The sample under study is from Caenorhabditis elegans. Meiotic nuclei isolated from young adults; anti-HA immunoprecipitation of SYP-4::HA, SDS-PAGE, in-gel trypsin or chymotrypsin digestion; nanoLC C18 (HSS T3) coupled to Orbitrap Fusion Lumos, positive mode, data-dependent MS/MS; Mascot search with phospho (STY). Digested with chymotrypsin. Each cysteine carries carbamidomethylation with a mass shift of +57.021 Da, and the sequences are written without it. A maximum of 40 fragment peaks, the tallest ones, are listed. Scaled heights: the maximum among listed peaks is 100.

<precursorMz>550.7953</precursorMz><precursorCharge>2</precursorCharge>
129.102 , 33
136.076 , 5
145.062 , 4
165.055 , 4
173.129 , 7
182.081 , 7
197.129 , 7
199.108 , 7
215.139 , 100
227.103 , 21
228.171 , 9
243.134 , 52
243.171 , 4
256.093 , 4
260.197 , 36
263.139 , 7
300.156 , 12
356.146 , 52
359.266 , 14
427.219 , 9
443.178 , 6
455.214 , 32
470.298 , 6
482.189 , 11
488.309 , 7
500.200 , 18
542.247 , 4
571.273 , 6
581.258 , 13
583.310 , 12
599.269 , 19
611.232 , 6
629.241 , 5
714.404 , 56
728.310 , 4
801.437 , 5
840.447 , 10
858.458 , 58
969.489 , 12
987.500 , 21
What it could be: {"LEGSPEEVKL": "very high"}
Modifications: none; Formula: C48H81N11O18; Explained intensity: 76%; From protein: K Homology domain-containing protein (vgln-1, Q17832); Position in protein: 393-402; Order not shown by the fragments: P5-E6
Annotated peaks:
145.062	internal-GS
199.108	internal-PE-CO
215.139	a2
227.103	internal-PE
228.171	internal-VK
243.134	b2
243.171	y2-NH3
260.197	y2
300.156	b3
356.146	internal-PEE
359.266	y3
443.178	internal-SPEE
455.214	internal-PEEV
470.298	y4-H2O
488.309	y4
583.310	internal-PEEVK
714.404	y6
801.437	y7
840.447	y8-H2O
858.458	y8
969.489	b9
987.500	y9